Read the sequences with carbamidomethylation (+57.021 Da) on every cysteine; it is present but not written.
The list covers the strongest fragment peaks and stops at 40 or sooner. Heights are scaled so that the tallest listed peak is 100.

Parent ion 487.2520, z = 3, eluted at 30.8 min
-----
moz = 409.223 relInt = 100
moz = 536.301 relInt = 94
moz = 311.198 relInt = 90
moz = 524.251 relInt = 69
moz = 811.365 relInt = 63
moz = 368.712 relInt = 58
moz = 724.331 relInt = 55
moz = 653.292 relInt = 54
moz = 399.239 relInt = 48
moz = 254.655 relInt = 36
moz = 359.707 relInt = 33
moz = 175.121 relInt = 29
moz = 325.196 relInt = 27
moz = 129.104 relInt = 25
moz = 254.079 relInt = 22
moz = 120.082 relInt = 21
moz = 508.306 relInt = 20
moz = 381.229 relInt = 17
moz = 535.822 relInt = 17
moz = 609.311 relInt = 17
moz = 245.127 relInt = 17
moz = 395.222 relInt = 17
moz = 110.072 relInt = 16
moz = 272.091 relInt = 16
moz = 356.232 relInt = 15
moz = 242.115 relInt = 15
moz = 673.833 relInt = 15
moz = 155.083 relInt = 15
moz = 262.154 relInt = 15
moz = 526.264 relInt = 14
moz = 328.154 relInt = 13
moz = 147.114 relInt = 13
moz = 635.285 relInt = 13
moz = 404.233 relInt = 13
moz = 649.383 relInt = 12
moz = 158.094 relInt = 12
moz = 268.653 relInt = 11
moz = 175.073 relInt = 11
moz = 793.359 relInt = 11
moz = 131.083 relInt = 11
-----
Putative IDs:
* LERHLSAEDFSR (99%)
Mods: none
Monoisotopic mass: 1458.7215 Da
Cleavages seen: 11 of 11
Protein match: Dematin (DMTN, Q08495)
Species: Homo sapiens
Neutral mass: 1458.734 Da
Order not fixed by the main ion series: none
Assignments: Imm-H 110.072; Imm-F 120.082; y_1-NH3 158.094; y_1 175.121; y_2-NH3 245.127; y_2 262.154; b_4^2 268.653; b_5^2 325.196; b_6-H2O^2 359.707; b_6^2 368.712; b_3-H2O 381.229; b_7-H2O^2 395.222; b_3 399.239; b_7^2 404.233; y_3 409.223; a_4 508.306; y_4 524.251; b_9^2 526.264; b_4 536.301; y_10^2 609.311; y_5-H2O 635.285; b_5 649.383; y_5 653.292; y_11^2 673.833; y_6 724.331; y_7-H2O 793.359; y_7 811.365

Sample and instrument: The sample analysed here came from Homo sapiens. Enzymatic digestion was performed using trypsin. Note that fragmentation was by HCD.